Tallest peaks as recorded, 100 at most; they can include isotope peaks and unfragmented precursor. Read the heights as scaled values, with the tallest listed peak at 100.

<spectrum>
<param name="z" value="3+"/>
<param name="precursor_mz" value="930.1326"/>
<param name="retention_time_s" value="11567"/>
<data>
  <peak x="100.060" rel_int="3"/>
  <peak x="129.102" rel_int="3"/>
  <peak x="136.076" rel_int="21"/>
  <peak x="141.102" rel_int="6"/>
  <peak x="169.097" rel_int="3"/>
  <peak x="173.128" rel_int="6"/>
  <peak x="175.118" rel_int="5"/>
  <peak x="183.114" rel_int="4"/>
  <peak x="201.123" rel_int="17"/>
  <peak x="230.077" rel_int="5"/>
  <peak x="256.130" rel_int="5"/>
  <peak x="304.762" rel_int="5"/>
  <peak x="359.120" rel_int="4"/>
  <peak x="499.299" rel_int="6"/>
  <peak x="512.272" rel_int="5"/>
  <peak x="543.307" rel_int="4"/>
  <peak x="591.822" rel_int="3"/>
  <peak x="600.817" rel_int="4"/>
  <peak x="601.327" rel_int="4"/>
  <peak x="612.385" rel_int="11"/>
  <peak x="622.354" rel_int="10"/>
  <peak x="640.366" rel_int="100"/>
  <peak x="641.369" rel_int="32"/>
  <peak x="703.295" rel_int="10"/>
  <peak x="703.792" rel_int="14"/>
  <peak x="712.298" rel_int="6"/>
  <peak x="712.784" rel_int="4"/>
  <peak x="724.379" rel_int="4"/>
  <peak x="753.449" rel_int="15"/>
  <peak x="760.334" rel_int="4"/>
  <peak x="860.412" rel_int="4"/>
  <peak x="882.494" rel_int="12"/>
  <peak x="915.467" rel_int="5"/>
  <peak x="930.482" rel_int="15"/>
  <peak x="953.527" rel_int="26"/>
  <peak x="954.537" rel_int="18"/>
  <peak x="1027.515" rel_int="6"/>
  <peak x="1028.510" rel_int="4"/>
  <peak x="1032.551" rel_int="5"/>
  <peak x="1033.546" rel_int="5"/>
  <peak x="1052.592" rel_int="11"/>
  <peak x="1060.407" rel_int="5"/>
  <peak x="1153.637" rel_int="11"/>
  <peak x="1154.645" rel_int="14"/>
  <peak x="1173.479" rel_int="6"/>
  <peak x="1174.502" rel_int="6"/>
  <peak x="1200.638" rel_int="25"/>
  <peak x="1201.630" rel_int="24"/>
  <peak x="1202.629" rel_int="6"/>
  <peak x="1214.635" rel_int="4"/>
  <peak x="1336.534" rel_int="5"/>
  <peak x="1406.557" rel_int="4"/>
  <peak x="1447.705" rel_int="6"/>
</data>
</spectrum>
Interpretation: NDEEDAKEELYSLVTVAE[Methyl]VPPEGLK (prob. 0.45)
Neutral mass: 2787.376 Da
Peak annotations:
ion	m/z
y6	640.366
y6 iso1	641.369
y9	953.527
imm Y	136.076
y9 iso1	954.537
SL internal	201.123
y11 iso1	1154.645
b12-NH3 2+	703.792
y8	882.494
y11	1153.637
y10	1052.592
b12-H2O 2+	703.295
y6-H2O	622.354
b10	1173.479
SL-CO internal	173.128
b12 2+	712.298
b11	1336.534
b2	230.077
b9	1060.407
b12-NH3	1406.557
b13-NH3 2+	760.334
b3	359.120
SL-H2O internal	183.114
y5	543.307
y1-H2O	129.102

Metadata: The proteins underwent trypsin digestion. Note that the instrument was Q Exactive.